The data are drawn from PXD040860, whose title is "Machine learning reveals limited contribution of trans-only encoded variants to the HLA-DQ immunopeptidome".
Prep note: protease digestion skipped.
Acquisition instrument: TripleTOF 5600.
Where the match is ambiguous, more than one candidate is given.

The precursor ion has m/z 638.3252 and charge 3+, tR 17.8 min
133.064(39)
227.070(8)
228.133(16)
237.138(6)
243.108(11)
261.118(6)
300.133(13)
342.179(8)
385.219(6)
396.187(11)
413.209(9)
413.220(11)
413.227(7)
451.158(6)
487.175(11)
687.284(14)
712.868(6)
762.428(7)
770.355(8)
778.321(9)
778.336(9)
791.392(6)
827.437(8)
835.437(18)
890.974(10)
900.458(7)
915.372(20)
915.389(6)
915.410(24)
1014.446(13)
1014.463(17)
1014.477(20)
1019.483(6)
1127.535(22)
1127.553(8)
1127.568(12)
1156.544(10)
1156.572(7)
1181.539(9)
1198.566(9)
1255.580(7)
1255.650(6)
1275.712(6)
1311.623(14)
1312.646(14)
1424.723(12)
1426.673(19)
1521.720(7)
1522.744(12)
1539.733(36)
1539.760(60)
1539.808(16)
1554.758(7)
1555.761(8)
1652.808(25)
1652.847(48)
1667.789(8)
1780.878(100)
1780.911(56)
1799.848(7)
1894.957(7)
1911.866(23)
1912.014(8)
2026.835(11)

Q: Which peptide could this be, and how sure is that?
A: INNAIVHYRDDLDLQN
Posterior probability: 99%

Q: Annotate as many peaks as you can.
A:
261.118,y2
1799.848,y15
228.133,b2
342.179,b3
413.209,b4
762.428,b7
1311.623,b11
1424.723,b12
712.868,b12++
1539.760,b13
1652.847,b14
1780.911,b15
243.108,y2-H2O
1554.758,y13-NH3
1667.789,y14-H2O
396.187,b4-NH3
1521.720,b13-H2O
1522.744,b13-NH3
385.219,a4
1555.761,y13-NH3 isotope

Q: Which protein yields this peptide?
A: Tetraspanin-33 (TSPAN33, Q86UF1), residues 130 to 145.